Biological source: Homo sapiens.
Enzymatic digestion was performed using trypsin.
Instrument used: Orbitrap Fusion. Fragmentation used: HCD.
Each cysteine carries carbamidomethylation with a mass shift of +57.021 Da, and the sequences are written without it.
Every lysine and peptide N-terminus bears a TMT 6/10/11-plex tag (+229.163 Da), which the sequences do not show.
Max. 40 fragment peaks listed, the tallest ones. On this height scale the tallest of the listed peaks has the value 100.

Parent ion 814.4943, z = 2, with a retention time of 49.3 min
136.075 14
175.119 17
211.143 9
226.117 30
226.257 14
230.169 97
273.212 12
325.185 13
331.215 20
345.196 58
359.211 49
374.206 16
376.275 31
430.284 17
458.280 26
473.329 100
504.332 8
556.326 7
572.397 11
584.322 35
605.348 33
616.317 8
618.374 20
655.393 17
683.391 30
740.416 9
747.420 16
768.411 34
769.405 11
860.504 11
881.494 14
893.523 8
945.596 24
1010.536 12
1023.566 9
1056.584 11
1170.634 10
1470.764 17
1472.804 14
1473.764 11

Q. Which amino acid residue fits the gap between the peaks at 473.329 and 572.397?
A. The spacing comes out at 99.068. That corresponds to valine (V), residue mass 99.068.

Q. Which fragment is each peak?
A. {"y1 +K": 376.275, "y2 +P": 473.329, "y3 +V": 572.397, "y6 +PLY": 945.596, "b1 +E": 359.211, "b3 +PQ": 584.322, "b4 +V": 683.391, "b6 +PL": 893.523, "b7 +Y": 1056.584, "a1": 331.215, "a3": 556.326, "a4": 655.393, "int(PQV)": 325.185, "int(PLY)": 374.206, "imm Y": 136.075, "intact tag": 230.169}

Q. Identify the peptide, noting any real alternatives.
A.
1) EPQVPLYVPK (confidence 0.99)

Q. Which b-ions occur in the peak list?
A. b1, b3, b4, b6 and b7.

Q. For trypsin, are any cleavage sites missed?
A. No site was missed.